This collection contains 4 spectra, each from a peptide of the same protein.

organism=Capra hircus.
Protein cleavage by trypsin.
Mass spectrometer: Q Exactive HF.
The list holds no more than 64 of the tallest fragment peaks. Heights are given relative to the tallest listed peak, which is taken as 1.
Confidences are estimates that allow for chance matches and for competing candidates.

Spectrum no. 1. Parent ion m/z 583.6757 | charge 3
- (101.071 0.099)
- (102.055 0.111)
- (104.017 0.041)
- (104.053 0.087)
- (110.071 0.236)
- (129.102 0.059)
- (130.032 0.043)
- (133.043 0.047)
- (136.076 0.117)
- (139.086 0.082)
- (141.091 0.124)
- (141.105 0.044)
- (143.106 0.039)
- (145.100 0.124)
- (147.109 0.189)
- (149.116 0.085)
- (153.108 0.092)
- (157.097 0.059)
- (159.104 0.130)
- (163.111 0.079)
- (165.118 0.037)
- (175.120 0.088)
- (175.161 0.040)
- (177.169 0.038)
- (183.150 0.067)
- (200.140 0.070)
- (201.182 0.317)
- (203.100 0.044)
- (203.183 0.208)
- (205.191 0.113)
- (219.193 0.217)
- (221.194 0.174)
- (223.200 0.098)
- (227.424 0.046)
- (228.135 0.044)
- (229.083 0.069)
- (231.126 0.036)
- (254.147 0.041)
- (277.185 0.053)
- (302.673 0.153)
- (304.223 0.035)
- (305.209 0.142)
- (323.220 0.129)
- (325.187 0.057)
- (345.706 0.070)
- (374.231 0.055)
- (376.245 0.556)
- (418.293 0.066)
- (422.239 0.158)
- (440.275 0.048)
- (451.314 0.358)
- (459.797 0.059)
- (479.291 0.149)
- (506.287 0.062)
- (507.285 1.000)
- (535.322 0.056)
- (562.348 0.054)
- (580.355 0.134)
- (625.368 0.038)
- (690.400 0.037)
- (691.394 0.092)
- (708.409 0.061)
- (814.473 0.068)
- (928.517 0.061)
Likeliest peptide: [iTRAQ8plex]-AMPPINLQEK[iTRAQ8plex] - 0.99
Ion assignments: 101.071 immonium Q; 102.055 immonium E; 104.053 immonium M; 305.209 intact tag; 345.706 y3-H2O++; 376.245 b1+; 422.239 internal-PPIN; 451.314 y1+; 479.291 a2+; 507.285 b2+; 535.322 internal-PPINL; 562.348 y2-H2O+; 580.355 y2+; 690.400 y3-H2O+; 708.409 y3+; 814.473 b5+; 928.517 b6+

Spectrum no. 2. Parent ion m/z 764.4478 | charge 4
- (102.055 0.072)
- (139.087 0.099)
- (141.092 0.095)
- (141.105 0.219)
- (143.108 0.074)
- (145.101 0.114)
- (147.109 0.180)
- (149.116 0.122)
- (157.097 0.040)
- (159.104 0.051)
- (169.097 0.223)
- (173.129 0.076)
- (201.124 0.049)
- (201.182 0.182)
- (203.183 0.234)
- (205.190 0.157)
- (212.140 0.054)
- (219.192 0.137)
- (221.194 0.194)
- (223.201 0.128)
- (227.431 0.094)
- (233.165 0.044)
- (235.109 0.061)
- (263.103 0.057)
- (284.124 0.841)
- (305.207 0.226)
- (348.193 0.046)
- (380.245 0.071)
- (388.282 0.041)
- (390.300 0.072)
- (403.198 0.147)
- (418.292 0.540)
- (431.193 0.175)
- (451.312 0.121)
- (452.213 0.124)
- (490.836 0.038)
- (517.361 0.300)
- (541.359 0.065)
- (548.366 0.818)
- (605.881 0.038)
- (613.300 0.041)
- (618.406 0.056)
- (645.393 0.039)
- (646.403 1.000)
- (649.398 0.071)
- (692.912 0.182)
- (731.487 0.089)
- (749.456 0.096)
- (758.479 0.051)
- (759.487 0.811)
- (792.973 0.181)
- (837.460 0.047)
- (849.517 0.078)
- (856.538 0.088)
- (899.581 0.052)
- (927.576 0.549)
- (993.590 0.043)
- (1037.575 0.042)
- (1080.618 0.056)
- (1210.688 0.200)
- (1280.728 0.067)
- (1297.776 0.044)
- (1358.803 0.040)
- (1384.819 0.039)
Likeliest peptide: [iTRAQ8plex]-IVELPAPADFLSLSSETK[iTRAQ8plex]PK[iTRAQ8plex] - 0.99
Ion assignments: 102.055 immonium E; 169.097 internal-PA; 263.103 internal-DF; 284.124 internal-PAD; 390.300 a1+; 418.292 b1+; 451.312 y1+; 452.213 internal-PAPAD; 490.836 y3++; 517.361 b2+; 541.359 y4++; 548.366 y2+; 605.881 y5++; 618.406 a3+; 646.403 b3+; 649.398 y6++; 692.912 y7++; 731.487 a4+; 749.456 y8++; 759.487 b4+; 792.973 y9++; 849.517 y10++; 856.538 b5+; 899.581 a6+; 927.576 b6+; 1210.688 b9+; 1297.776 y6+; 1384.819 y7+

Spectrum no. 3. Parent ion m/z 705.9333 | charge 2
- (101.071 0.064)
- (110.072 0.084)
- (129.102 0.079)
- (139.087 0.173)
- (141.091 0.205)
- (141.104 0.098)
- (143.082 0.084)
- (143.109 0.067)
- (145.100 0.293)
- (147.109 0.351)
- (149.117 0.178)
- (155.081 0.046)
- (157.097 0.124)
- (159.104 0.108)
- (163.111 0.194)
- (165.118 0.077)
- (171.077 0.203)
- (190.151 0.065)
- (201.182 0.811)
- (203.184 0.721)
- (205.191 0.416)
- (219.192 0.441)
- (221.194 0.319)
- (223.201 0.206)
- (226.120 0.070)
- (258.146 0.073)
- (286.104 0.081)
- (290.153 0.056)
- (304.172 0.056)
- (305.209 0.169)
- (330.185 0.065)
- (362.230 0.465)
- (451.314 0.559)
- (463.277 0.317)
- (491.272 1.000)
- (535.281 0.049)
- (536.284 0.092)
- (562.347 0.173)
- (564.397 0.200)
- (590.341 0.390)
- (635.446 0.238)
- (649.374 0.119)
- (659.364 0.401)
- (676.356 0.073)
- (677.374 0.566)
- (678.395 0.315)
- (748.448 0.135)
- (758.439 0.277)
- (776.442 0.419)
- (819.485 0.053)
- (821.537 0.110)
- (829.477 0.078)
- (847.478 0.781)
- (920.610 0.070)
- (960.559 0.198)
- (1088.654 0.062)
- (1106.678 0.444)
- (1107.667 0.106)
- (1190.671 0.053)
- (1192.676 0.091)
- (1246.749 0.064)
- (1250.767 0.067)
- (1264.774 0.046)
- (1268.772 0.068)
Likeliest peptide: [iTRAQ8plex]-GEVSVALK[iTRAQ8plex] - 0.90
Ion assignments: 305.209 intact tag; 362.230 b1+; 451.314 y1+; 463.277 a2+; 491.272 b2+; 562.347 a3+; 564.397 y2+; 590.341 b3+; 649.374 a4+; 659.364 b4-H2O+; 677.374 b4+; 748.448 a5+; 758.439 b5-H2O+; 776.442 b5+; 819.485 a6+; 821.537 y5+; 829.477 b6-H2O+; 847.478 b6+; 920.610 y6+; 960.559 b7+

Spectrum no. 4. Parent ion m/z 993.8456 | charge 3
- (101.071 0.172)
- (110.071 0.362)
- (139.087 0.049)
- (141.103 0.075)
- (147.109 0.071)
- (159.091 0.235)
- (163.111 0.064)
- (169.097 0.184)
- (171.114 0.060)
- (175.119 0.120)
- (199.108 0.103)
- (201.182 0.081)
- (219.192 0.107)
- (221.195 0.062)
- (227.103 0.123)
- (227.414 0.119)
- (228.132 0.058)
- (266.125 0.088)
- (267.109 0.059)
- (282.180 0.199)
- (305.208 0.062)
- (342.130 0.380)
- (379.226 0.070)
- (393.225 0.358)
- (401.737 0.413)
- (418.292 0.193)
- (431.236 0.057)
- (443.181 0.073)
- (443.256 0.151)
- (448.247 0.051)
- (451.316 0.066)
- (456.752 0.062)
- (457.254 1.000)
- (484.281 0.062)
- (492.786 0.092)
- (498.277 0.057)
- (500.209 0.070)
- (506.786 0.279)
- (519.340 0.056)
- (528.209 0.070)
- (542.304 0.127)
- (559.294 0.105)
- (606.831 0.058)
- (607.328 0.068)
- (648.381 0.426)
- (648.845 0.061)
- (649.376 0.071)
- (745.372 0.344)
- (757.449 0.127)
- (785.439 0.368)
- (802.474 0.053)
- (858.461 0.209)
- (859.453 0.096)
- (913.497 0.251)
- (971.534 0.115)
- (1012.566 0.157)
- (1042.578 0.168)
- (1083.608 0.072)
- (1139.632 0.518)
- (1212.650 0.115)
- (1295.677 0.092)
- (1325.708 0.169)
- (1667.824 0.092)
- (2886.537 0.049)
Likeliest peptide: [iTRAQ8plex]-LTEHQVAETPEDWPALIWQQQR - 0.99
Ion assignments: 101.071 immonium Q; 110.071 immonium H; 141.103 internal-PA-CO; 159.091 immonium W; 169.097 internal-PA; 171.114 internal-VA; 175.119 y1+; 199.108 internal-TP; 227.103 internal-PE; 228.132 internal-QV; 266.125 internal-HQ; 267.109 internal-EH; 282.180 internal-PAL; 342.130 internal-PED; 393.225 b4++; 418.292 b1+; 431.236 y3+; 448.247 b5-H2O++; 457.254 b5++; 498.277 b6-NH3++; 506.786 b6++; 519.340 b2+; 528.209 internal-PEDW; 542.304 b7++; 559.294 y4+; 606.831 b8++; 607.328 b8++ M+1; 648.381 b3+; 648.845 b9-NH3++; 745.372 y5+; 757.449 a4+; 785.439 b4+; 858.461 y6+; 913.497 b5+; 971.534 y7+; 1012.566 b6+; 1042.578 y8+; 1083.608 b7+; 1139.632 y9+; 1212.650 b8+; 1295.677 b9-H2O+; 1325.708 y10+

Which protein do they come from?
Enhancer of mRNA-decapping protein 4 (EDC4, A0A452EYW2).

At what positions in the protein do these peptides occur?
AMPPINLQEK (69-78), IVELPAPADFLSLSSETKPK (569-588), LTEHQVAETPEDWPALIWQQQR (932-953), GEVSVALK (1219-1226).

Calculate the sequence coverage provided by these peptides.
The sequence coverage is 60 of 1395 residues, equal to 4%.